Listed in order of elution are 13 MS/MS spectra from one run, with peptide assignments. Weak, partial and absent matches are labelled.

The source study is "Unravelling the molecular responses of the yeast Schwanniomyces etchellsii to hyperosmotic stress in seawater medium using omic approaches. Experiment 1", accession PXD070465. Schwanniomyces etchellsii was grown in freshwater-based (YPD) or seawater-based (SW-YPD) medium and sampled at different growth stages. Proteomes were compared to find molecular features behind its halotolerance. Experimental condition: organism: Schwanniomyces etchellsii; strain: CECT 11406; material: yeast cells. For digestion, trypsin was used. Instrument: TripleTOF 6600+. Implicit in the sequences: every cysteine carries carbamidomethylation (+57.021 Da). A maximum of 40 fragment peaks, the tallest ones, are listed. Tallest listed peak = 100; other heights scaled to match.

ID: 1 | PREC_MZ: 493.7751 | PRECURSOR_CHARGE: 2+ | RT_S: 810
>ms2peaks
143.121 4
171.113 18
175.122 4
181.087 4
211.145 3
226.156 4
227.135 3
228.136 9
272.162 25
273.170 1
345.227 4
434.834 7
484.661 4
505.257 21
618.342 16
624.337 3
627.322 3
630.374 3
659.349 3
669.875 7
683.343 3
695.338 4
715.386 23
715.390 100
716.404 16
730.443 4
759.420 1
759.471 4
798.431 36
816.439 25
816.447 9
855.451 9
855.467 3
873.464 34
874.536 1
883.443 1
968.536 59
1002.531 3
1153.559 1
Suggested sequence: IGTPICAVR
Certainty: very high, 99%
Other contenders: none close
Marked peaks: 143.12 a2 | 171.11 b2 | 175.12 y1 | 211.15 PI internal | 272.16 b3 | 345.23 y3 | 505.26 y4 | 618.34 y5 | 715.39 y6 | 798.43 y7-H2O | 816.44 y7 | 855.45 y8-H2O | 873.46 y8

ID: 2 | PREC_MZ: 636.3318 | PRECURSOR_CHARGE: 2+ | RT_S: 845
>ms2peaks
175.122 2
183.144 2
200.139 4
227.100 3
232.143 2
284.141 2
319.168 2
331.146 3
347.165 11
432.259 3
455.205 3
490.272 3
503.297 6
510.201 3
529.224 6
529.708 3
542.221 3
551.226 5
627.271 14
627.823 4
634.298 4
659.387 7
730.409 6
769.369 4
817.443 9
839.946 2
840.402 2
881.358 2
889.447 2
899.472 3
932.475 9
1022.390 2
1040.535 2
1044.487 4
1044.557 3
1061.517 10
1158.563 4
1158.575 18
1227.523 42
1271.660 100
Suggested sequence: LPEDSAGVAIGSR
Certainty: very high, 99%
Other contenders: none close
Marked peaks: 175.12 y1 | 319.17 y3 | 432.26 y4 | 455.21 b4 | 503.30 y5 | 627.82 precursor-NH3++ | 659.39 y7 | 730.41 y8 | 769.37 b8 | 817.44 y9 | 840.40 b9 | 932.48 y10 | 1044.49 y11-NH3 | 1061.52 y11 | 1158.58 y12 | 1271.66 precursor

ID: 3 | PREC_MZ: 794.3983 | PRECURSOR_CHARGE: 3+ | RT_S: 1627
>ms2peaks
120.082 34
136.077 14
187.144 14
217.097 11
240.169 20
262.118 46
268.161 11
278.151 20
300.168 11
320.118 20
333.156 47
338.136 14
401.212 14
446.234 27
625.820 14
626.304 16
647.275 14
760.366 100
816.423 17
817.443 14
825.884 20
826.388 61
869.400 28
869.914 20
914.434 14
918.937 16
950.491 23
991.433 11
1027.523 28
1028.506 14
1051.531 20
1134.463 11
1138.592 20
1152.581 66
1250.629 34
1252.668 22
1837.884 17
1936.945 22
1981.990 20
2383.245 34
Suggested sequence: FNAIVVSPDGNEFVEDKIEMK
Certainty: high, 90%
Other contenders: none close
Marked peaks: 120.08 immonium F | 262.12 b2 | 278.15 y2 | 333.16 b3 | 446.23 b4 | 825.88 y14++ | 869.40 y15++ | 918.94 y16++ | 1051.53 y19-H2O++ | 1138.59 y9

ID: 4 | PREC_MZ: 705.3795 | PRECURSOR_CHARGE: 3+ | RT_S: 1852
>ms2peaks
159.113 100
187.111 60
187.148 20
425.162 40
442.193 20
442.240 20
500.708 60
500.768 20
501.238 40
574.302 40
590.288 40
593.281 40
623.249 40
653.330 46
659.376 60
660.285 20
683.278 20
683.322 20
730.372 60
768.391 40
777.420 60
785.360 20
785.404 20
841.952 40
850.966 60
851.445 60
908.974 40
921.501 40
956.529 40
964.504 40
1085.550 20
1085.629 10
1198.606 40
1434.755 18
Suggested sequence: SVLNFGGKLNYYVDNGLLK
Certainty: high, 90%
Other contenders: none close
Marked peaks: 159.11 a2 | 187.11 b2 | 659.38 y6 | 777.42 y14++ | 841.95 y15-H2O++ | 850.97 y15++ | 921.50 y8 | 964.50 y17++ | 1198.61 y10

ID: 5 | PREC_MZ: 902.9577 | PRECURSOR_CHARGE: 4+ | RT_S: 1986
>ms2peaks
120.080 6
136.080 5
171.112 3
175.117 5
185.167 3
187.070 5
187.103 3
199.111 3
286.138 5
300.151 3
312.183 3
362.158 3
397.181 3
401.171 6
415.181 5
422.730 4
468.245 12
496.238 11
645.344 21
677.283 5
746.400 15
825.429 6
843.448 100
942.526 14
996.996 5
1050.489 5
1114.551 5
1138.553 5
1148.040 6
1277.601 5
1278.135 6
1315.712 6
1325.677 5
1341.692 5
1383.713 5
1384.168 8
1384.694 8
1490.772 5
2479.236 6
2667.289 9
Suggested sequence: EGIDVFNLDKPIFEGSGTMKDPYLVPTYIGHR
Certainty: high, 90%
Other contenders: none close
Marked peaks: 120.08 immonium F | 171.11 GI internal | 175.12 y1 | 187.07 b2 | 286.14 GID internal | 300.15 b3 | 312.18 y2 | 415.18 b4 | 496.24 b5-H2O | 645.34 y5 | 746.40 y6 | 825.43 y7-H2O | 843.45 y7 | 942.53 y8 | 1114.55 b10-NH3 | 1138.55 b21-H2O++ | 1277.60 b23++ | 1315.71 y11 | 1341.69 b12 | 1383.71 b25++ | 2667.29 b24

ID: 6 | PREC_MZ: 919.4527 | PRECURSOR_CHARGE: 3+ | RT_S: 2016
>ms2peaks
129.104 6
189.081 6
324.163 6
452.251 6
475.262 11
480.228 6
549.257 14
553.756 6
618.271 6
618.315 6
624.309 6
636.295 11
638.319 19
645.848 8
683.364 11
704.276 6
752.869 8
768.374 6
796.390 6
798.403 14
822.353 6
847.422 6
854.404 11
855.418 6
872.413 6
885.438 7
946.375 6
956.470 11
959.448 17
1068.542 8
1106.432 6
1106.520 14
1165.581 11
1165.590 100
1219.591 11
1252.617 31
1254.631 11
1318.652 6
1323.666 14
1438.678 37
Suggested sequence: DTGKFSPPEFLVDASPTLSEFQTSR
Certainty: very high, 99%
Other contenders: none close
Marked peaks: 480.23 b9++ | 549.26 b5 | 553.76 b10++ | 636.30 b6 | 638.32 y5 | 752.87 b14++ | 796.39 b15++ | 847.42 y23+++ | 854.40 y7 | 959.45 b9 | 1068.54 y9 | 1106.52 b10 | 1165.58 y10 | 1219.59 b11 | 1252.62 y11 | 1318.65 b12 | 1323.67 y12 | 1438.68 y13

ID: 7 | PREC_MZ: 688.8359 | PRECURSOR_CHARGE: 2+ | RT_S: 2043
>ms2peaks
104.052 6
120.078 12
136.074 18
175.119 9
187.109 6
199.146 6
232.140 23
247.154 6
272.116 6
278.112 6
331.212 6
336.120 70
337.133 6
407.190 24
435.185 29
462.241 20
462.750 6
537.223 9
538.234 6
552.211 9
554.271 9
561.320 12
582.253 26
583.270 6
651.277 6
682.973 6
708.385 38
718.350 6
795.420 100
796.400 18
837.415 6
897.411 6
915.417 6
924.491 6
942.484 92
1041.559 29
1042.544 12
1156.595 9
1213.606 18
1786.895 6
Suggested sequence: YGDVFSFVMVGR
Certainty: very high, 99%
Other contenders: none close
Marked peaks: 104.05 immonium M | 120.08 immonium F | 136.07 immonium Y | 175.12 y1 | 232.14 y2 | 331.21 y3 | 336.12 b3 | 407.19 a4 | 435.19 b4 | 462.24 y4 | 462.75 y8-H2O++ | 561.32 y5 | 582.25 b5 | 651.28 b6-H2O | 708.39 y6 | 795.42 y7 | 897.41 b8-H2O | 915.42 b8 | 924.49 y8-H2O | 942.48 y8 | 1041.56 y9 | 1156.60 y10 | 1213.61 y11

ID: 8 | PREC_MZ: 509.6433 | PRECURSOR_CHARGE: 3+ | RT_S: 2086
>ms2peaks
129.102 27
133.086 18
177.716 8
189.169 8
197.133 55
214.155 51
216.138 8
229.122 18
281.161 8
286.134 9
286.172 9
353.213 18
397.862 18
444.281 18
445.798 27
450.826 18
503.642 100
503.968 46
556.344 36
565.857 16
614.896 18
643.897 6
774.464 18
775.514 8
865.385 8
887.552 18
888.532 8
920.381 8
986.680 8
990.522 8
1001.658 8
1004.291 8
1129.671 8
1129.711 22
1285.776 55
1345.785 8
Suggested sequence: QLGVEILDKLLASK
Certainty: high, 90%
Other contenders: none close
Marked peaks: 129.10 y1-H2O | 214.16 a2 | 216.14 y2-H2O | 281.16 b3-H2O | 444.28 y8++ | 503.64 precursor-H2O+++ | 503.97 precursor-NH3+++ | 556.34 y10-H2O++ | 774.46 y7 | 887.55 y8 | 1129.67 y10 | 1285.78 y12

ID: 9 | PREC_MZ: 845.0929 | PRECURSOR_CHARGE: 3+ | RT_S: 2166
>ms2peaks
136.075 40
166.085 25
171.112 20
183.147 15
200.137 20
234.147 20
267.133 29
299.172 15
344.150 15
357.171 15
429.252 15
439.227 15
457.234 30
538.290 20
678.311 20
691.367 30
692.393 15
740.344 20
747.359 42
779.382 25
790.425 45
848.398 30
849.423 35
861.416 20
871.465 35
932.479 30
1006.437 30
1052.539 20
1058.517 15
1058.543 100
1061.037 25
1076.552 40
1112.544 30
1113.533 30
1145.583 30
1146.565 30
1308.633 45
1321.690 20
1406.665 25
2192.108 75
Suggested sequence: AVVNALMSYYLYSPITSDGNQVK
Certainty: high, 90%
Other contenders: none close
Marked peaks: 136.08 immonium Y | 171.11 b2 | 299.17 NAL internal | 747.36 y7 | 848.40 y8 | 1058.54 y10 | 1112.54 b10 | 1145.58 y11 | 1308.63 y12

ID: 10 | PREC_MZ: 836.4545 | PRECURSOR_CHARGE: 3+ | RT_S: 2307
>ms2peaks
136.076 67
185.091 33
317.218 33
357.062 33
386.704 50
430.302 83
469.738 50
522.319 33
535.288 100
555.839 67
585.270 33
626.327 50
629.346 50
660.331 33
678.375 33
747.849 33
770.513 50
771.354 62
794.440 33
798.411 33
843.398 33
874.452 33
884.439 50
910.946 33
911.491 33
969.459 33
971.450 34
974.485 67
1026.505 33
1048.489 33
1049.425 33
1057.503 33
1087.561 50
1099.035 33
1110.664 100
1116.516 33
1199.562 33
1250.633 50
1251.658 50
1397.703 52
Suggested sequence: RSSSPGISTTLYFPNEIVGALIGK
Certainty: high, 90%
Other contenders: none close
Marked peaks: 136.08 immonium Y | 185.09 SP internal | 317.22 y3 | 386.70 b8++ | 430.30 y4 | 535.29 b11-H2O++ | 555.84 y11++ | 770.51 y8 | 974.49 b10 | 1087.56 b11 | 1110.66 y11 | 1250.63 b12 | 1397.70 b13

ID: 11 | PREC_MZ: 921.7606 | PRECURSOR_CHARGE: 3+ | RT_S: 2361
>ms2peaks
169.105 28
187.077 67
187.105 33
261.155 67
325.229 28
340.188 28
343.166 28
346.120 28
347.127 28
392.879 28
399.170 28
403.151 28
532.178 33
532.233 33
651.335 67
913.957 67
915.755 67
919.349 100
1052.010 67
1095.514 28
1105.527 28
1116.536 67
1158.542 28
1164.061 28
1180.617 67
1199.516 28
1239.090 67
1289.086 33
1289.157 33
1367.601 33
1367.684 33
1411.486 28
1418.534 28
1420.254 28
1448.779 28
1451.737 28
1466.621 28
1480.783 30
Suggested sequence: GETDEEYLWCIEQQLFAFKDNK
Certainty: high, 90%
Other contenders: none close
Marked peaks: 261.16 y2 | 346.12 ETD internal | 403.15 b4 | 532.18 b5 | 651.34 y5 | 913.96 y14++ | 915.76 precursor-H2O+++ | 919.35 b8-H2O | 1052.01 y16++ | 1116.54 y17++ | 1289.09 y20++ | 1367.68 y11 | 1480.78 y12

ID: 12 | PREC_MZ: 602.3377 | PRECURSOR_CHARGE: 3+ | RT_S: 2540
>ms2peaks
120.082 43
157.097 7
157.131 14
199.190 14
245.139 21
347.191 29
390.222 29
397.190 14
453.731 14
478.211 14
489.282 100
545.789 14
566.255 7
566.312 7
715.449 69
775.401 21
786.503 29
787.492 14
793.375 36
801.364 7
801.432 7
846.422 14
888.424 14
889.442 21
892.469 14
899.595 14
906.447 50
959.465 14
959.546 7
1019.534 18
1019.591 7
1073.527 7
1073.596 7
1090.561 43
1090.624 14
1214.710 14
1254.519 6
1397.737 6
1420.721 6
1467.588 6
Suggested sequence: LMFAQSDLLALLVQSR
Certainty: high, 90%
Other contenders: none close
Marked peaks: 120.08 immonium F | 245.14 y4++ | 478.21 MFAQ internal | 489.28 y4 | 715.45 y6 | 888.42 b8-H2O | 906.45 b8 | 1019.53 b9 | 1073.53 b10-NH3 | 1090.56 b10 | 1214.71 y11

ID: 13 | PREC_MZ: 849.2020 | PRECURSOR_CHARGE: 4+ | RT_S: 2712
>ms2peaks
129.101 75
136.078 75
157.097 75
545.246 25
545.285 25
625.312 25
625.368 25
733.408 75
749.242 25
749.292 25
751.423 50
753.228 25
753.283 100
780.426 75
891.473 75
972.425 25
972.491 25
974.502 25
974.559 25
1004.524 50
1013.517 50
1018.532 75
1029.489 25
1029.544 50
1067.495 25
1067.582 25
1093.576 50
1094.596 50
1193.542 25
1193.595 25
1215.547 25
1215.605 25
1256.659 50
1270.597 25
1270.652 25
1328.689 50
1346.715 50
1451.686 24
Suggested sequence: GVQPVLDAVVDYLPQPNEILNTGLDISTGVEK
Certainty: low, 60%
Other contenders: none of these - low, 40%
Marked peaks: 129.10 a2 | 136.08 immonium Y | 157.10 b2 | 733.41 y7 | 780.43 b8 | 891.47 y17-H2O++ | 1004.52 y19-NH3++ | 1018.53 y10 | 1093.58 b11 | 1215.61 y12-H2O | 1256.66 b12 | 1328.69 y13-H2O | 1346.72 y13